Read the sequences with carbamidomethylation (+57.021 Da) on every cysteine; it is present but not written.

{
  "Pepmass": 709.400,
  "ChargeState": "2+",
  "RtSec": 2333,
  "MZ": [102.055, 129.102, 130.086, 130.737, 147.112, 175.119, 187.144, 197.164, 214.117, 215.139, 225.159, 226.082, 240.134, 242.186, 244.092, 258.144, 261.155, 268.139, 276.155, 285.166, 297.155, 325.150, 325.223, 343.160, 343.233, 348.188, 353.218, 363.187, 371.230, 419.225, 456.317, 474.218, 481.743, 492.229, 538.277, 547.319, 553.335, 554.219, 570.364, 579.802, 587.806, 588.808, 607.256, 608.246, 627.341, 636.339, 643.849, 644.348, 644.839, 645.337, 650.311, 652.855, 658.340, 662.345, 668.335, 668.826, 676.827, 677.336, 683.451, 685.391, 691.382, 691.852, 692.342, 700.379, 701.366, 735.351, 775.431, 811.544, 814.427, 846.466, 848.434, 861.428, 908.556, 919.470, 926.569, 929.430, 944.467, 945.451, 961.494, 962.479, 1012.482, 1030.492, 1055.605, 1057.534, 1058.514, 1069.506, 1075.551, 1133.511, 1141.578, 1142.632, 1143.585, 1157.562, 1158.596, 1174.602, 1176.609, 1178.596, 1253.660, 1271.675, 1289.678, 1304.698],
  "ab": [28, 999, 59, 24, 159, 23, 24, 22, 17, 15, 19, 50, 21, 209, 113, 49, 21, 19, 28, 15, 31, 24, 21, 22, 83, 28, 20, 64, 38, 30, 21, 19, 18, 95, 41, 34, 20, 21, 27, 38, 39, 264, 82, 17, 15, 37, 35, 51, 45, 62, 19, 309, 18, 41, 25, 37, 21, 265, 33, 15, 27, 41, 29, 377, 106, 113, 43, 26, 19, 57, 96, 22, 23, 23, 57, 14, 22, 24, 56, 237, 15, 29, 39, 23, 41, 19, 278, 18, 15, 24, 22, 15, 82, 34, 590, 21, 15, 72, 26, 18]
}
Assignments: y1 = 147.11, y2 = 276.16, y3 = 363.19, y4 = 492.23, y5 = 607.26, y6 = 735.35, y7 = 848.43, y8 = 962.48, y8 2+ = 481.74, y9 = 1075.55, y10 = 1176.61, y10 2+ = 588.81, y11 = 1304.70, y11 2+ = 652.86, b2 = 242.19, b3 = 343.23, b4 = 456.32, b5 = 570.36, b7 = 811.54, b8 = 926.57, b9 = 1055.61, b10 = 1142.63, b11 = 1271.68, b11 2+ = 636.34, y1-H2O = 129.10, y1-NH3 = 130.09, y2-H2O = 258.14, y4-H2O = 474.22, y8-H2O = 944.47, y8-NH3 = 945.45, y10-H2O = 1158.60, y10-H2O 2+ = 579.80, y11-H2O 2+ = 643.85, y11-NH3 2+ = 644.35, b2-NH3 = 225.16, b3-H2O = 325.22, b5-NH3 = 553.34, b8-H2O = 908.56, b11-H2O = 1253.66, b11-H2O 2+ = 627.34, int TL-CO = 187.14, int TL = 215.14, imm(E) = 102.06
Putative IDs: {"IKTLNLKDESEK": "firm"}
Molecular formula: C61H108N16O22
Monoisotopic mass: 1416.7824 Da
Share of listed intensity explained: 66%
Bond coverage: 11 of 11
Observed mass: 1416.785 Da
Order not fixed by the main ion series: none
Looks chimeric with: ENVNDALDKASNK (2+), giving b2 = 244.09, y2 = 261.16, b3 = 343.16, y3 = 348.19, y4 = 419.23, y5 = 547.32, y6 = 662.35, y7 = 775.43, y8 = 846.47, y9 = 961.49, y11 = 1174.60

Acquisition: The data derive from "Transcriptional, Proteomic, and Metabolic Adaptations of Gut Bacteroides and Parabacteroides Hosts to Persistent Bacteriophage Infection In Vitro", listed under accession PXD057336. The proteins underwent trypsin digestion. The spectra come from Orbitrap Exploris 480, and fragmentation was by HCD.